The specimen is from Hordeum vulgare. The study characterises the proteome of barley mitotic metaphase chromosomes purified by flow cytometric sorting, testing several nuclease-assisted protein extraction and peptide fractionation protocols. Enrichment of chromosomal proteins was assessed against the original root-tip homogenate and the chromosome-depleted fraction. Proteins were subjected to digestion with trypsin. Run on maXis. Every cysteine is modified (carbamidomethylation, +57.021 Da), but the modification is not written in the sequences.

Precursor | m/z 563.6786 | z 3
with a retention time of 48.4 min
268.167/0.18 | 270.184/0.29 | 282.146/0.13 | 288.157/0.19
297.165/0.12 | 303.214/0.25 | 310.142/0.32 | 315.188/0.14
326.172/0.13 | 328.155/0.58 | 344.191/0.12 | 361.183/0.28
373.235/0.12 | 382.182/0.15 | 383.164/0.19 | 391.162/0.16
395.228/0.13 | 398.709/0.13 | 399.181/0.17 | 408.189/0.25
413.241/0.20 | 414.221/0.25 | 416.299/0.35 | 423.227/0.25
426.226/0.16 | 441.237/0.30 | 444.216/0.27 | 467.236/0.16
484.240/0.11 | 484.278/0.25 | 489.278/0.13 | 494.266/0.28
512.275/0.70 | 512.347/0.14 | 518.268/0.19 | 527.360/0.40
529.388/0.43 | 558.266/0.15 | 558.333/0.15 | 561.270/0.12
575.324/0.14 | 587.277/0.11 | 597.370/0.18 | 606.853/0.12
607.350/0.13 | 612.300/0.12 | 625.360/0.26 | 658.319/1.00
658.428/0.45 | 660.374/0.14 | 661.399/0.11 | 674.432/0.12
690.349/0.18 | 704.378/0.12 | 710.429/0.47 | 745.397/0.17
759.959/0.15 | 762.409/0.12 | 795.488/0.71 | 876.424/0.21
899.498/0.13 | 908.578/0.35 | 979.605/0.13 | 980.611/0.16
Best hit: VAVPETLALHELLKR 99%
Error: +9.2 ppm
Explained intensity: 37%
Backbone bonds with an ion: 10 of 14
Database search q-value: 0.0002
Protein: Epidermal patterning factor-like protein (LOC123452901, A0A8I6YPZ0)
Marked peaks:
795.49	y6
512.28	internal PETLA
710.43	y12^2
658.43	y5
529.39	y4
416.30	y3
908.58	y7
441.24	internal PETL
270.18	b3
625.36	internal PETLAL
303.21	y2
597.37	y10^2
268.17	internal AVP
759.96	y13^2
512.35	y4-NH3
326.17	internal VPE
979.61	y8